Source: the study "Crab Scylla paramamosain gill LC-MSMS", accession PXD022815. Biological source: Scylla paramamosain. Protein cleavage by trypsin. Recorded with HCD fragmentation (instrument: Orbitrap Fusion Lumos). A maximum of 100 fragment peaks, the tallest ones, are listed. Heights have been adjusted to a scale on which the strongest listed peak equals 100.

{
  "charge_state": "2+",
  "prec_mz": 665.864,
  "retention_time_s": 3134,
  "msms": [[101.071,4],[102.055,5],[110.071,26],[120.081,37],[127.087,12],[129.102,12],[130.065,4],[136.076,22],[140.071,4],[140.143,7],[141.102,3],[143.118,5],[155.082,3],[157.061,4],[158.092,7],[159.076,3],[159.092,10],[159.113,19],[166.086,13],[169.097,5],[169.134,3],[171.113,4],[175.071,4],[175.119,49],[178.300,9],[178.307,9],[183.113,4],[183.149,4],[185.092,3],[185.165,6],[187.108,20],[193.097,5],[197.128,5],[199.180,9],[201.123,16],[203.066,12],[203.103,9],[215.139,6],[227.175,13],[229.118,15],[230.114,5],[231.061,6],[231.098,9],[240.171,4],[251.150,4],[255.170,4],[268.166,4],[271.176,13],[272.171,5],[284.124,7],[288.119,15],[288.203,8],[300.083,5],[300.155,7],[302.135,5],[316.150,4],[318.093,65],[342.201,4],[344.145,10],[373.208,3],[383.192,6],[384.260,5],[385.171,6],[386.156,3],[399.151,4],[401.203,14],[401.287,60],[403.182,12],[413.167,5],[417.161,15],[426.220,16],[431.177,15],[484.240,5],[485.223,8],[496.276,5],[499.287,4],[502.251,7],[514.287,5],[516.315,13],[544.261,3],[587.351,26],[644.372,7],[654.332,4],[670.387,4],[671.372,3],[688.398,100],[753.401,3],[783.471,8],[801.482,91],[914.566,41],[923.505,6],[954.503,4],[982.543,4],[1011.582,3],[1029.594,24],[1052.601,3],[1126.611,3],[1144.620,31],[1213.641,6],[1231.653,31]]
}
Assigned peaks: {"y1": 175.119, "y2": 288.203, "y3": 401.287, "y4": 516.315, "y5": 587.351, "y6": 688.398, "y7": 801.482, "y8": 914.566, "y9": 1029.594, "y10": 1144.620, "y11": 1231.653, "b2": 187.108, "b3": 302.135, "b4": 417.161, "y1-NH3": 158.092, "y2-NH3": 271.176, "y3-NH3": 384.260, "y4-NH3": 499.287, "y6-H2O": 670.387, "y6-NH3": 671.372, "y7-H2O": 783.471, "y9-H2O": 1011.582, "y10-H2O": 1126.611, "y11-H2O": 1213.641, "b2-H2O": 169.097, "b3-H2O": 284.124, "b4-H2O": 399.151, "a2": 159.113, "int. SD-CO": 175.071, "int. LT-H2O": 197.128, "int. LL-CO": 199.180, "int. DL-CO": 201.123, "int. SD": 203.066, "int. LT": 215.139, "int. LL": 227.175, "int. DL": 229.118, "int. DD": 231.061, "int. TAD": 288.119, "int. SDD-H2O": 300.083, "int. ADL": 300.155, "int. SDD": 318.093, "int. DLL": 342.201, "int. DDL": 344.145, "int. LTAD": 401.203, "int. SDDL": 431.177}
Candidate peptides:
1) VSDDLLTADLLR, probability 0.99
Modified residues: none; Monoisotopic mass: 1329.7140 Da; Explained intensity: 68%; Bonds covered: 11 of 11; Organism: Scylla paramamosain; Order taken from the database: none